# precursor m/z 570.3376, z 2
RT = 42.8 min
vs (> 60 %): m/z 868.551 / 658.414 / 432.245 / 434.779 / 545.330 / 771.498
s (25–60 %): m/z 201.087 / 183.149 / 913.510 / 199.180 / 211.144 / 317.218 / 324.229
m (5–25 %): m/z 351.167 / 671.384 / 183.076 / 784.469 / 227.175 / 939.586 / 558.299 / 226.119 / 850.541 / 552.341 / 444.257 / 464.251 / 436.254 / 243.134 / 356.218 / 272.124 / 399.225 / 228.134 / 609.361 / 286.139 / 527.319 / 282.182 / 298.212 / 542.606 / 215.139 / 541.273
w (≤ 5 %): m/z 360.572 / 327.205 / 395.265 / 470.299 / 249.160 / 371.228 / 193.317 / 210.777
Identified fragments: 183.08: b2-18; 183.15: int PL-28; 199.18: int LL-28; 201.09: b2; 211.14: int PL; 227.18: int LL; 272.12: b3; 282.18: int APL; 286.14: int LN(deam)G; 317.22: y3; 324.23: int PLL; 351.17: b4-18; 395.27: int APLL; 399.23: int LLN(deam)G; 432.25: y4; 434.78: y8^2; 464.25: b5-18; 470.30: y9^2; 545.33: y5; 552.34: int PLLLN(deam); 609.36: int PLLLN(deam)G; 658.41: y6; 771.50: y7; 868.55: y8; 939.59: y9
Top hit: EAAPLLLN(deam)GLK - high, 99%
Mods: deamidation on N8; Elemental formula: C52H90N12O16; Monoisotopic mass: 1138.6598 Da; Explained intensity: 79%; Bond coverage: 7 of 10; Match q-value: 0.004; From protein: Glutamine--fructose-6-phosphate aminotransferase [isomerizing] (glmS, Q8KG38); Residues: 12-22; Order taken from the database: E1-A2, G9-K11

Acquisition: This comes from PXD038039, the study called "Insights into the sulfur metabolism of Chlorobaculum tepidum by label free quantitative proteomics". Taxonomy: Chlorobaculum tepidum TLS. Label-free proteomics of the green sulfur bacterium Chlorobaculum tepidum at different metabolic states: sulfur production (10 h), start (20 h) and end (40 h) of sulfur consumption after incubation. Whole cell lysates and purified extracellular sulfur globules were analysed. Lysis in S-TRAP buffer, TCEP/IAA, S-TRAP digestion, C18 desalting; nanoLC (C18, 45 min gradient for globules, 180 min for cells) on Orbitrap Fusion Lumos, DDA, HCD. Experimental condition: material: extracellular sulfur globules; time: 40 hours post incubation. Digestion of the proteins employed trypsin. The technique used to fragment the peptides was HCD.